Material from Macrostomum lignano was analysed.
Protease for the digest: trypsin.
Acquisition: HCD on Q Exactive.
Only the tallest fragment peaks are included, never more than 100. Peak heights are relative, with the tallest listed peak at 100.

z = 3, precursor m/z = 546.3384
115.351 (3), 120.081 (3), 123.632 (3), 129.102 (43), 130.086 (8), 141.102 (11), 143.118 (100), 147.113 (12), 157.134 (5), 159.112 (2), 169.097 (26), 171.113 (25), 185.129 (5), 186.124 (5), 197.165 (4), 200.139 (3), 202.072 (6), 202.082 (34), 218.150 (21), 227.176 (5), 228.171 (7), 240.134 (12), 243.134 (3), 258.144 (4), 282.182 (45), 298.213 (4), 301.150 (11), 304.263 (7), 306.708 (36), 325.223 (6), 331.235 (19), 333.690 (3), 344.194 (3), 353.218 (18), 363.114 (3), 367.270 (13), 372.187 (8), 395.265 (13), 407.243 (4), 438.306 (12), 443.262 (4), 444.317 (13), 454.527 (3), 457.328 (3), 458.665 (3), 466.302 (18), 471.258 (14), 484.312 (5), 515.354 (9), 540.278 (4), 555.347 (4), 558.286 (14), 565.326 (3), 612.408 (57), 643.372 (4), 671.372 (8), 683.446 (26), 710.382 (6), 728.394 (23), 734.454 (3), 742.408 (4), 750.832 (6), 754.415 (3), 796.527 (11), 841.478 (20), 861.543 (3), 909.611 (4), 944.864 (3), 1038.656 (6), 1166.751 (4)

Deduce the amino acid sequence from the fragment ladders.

A neutral mass of 1635.993 Da follows from the precursor at m/z 546.3384 with charge 3+.

With water plus a proton (19.018) as the starting point, the y ladder from the C-terminus reads:
y1 147.113: +128.095 = K
y2 218.150: +71.037 = A
y3 331.235: +113.085 = L/I
y4 444.317: +113.082 = L/I
y5 515.354: +71.037 = A
y6 612.408: +97.054 = P
y7 683.446: +71.038 = A
y8 796.527: +113.081 = L/I
y9 909.611: +113.084 = L/I
y10 1038.656: +129.045 = E
y11 1166.751: +128.095 = K
Final y -> MH+: 470.25 = an unread stretch

b series, read from the N-terminus, starting from a proton (1.007):
b2 171.113: +170.106 = a gap consistent with A + V, or G + L/I
b3 258.144: +87.031 = S
b4 372.187: +114.043 = N
b5 471.258: +99.071 = V
b7 728.394: +257.136 = a gap consistent with A + W, or E + K, or R + T
b8 841.478: +113.084 = L/I

Result: <gap 170.106>SNVKELLAPALLAK, incomplete where a mass is shown. Read L as L or I.

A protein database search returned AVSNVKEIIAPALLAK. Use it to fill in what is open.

AV accounts for the 170.106 gap (calc. 170.106).
Whole peptide: calculated 1635.992 Da, measured 1635.993.

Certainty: almost certain
Ion assignments: y_1-H2O (129.102); y_1-NH3 (130.086); internal AP-CO (141.102); a_2 (143.118); y_1 (147.113); internal IA-CO (157.134); internal AP (169.097); b_2 (171.113); internal IA (185.129); y_2-H2O (200.139); internal SN (202.082); y_2 (218.150); internal II (227.176); internal VK (228.171); b_3-H2O (240.134); internal EI (243.134); b_3 (258.144); internal IAP (282.182); internal IIA (298.213); internal VSN (301.150); y_6^2 (306.708); y_3 (331.235); a_4 (344.194); internal IAPA (353.218); b_4 (372.187); internal IIAP (395.265); a_5 (443.262); y_4 (444.317); internal PALLA (466.302); b_5 (471.258); internal KEII (484.312); y_5 (515.354); y_6 (612.408); y_7 (683.446); b_7-H2O (710.382); b_7 (728.394); y_8 (796.527); b_8 (841.478); y_9 (909.611); y_10 (1038.656); y_11 (1166.751)